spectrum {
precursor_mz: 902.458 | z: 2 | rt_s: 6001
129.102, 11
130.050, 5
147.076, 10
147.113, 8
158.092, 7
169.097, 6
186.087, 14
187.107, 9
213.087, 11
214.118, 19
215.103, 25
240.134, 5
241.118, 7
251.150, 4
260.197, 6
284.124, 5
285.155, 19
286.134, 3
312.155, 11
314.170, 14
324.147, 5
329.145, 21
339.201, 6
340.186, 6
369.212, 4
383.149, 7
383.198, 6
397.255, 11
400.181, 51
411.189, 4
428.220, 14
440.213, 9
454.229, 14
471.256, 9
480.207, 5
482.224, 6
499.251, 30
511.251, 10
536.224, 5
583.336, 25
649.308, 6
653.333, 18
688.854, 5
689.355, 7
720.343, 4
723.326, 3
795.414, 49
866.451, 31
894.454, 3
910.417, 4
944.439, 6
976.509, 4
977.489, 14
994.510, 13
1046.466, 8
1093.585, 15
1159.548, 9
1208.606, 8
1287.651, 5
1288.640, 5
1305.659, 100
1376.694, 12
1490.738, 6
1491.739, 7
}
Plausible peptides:
* VDVNAPDVQAPDWHLK - 0.99
Calculated monoisotopic mass: 1802.8951 Da | Matched intensity: 84% | Bonds covered: 13 of 15 | Organism: Homo sapiens | Precursor neutral mass: 1802.901 Da
Marked peaks:
y1-H2O: 129.102
y1: 147.113
internal-NA-CO: 158.092
internal-AP: 169.097
internal-NA: 186.087
a2: 187.107
internal-PD: 213.087
internal-VN: 214.118
b2: 215.103
internal-HL: 251.150
y2: 260.197
internal-APD: 284.124
internal-VNA: 285.155
internal-PDV: 312.155
b3: 314.170
internal-WH: 324.147
internal-DVN: 329.145
y3: 397.255
internal-DVNA: 400.181
b4-NH3: 411.189
internal-PDVQ: 440.213
a5: 471.256
b5-NH3: 482.224
b5: 499.251
internal-PDVQA: 511.251
internal-PDWH: 536.224
y4: 583.336
internal-PDWHL: 649.308
y11++: 653.333
y12++: 688.854
y12++ M+1: 689.355
y6: 795.414
y7: 866.451
y8-H2O: 976.509
y8-NH3: 977.489
y8: 994.510
y9: 1093.585
y10: 1208.606
y11-H2O: 1287.651
y11-NH3: 1288.640
y11: 1305.659
y12: 1376.694
y13: 1490.738
y13 M+1: 1491.739

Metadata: The study's record names Homo sapiens and Mus musculus. Digestion of the proteins employed trypsin. MS/MS acquired on Q Exactive.